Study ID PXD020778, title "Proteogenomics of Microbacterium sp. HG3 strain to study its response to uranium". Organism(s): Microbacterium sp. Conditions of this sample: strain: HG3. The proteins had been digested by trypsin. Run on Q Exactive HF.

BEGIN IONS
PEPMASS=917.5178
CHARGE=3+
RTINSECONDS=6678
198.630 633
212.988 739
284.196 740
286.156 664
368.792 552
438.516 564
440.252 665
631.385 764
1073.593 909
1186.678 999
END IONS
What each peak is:
631.385,y5
1073.593,y9
1186.678,y10 +L
284.196,b3 +LAV
Call: LAVLSSPPVTTADQIALNTVQLETIR [0.60]